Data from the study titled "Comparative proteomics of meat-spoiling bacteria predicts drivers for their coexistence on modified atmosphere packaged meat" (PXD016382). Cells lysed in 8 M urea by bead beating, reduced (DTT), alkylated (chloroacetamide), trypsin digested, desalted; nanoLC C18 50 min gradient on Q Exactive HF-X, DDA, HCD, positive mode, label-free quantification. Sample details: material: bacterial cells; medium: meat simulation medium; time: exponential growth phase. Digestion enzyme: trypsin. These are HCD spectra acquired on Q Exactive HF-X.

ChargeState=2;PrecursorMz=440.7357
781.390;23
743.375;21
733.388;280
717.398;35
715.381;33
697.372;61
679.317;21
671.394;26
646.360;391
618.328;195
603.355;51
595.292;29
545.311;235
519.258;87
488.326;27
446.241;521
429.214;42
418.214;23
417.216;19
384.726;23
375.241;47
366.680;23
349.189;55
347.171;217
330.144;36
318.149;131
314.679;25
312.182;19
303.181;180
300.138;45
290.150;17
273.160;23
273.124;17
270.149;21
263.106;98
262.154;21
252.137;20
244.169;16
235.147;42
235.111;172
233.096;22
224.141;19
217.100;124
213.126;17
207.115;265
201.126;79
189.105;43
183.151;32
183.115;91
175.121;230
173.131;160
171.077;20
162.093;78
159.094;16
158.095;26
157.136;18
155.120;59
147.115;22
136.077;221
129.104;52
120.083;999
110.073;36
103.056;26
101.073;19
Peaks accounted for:
175.121 → y1
290.150 → y2
347.171 → y3
446.241 → y4
545.311 → y5
273.160 → y5^2+
646.360 → y6
733.388 → y7
235.111 → b2
158.095 → y1-NH3
273.124 → y2-NH3
330.144 → y3-NH3
429.214 → y4-NH3
314.679 → y6-H2O^2+
715.381 → y7-H2O
217.100 → b2-H2O
318.149 → b3-H2O
417.216 → b4-H2O
207.115 → a2
173.131 → int TV-CO
183.115 → int TV-H2O
201.126 → int TV
120.083 → immonium F
Interpretation: FSTVVGDR
Certainty: secure
Close rivals: n/a
Theoretical neutral mass: 879.4450 Da | Precursor error: +13.4 ppm | Share of listed intensity explained: 68% | Backbone bonds with an ion: 7 of 7 | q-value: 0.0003 | From protein: Bifunctional protein GlmU (glmU, A0AB35G1A0) | Location: 394-401 | Precursor neutral mass: 879.457 Da | Stretches of unproven order: none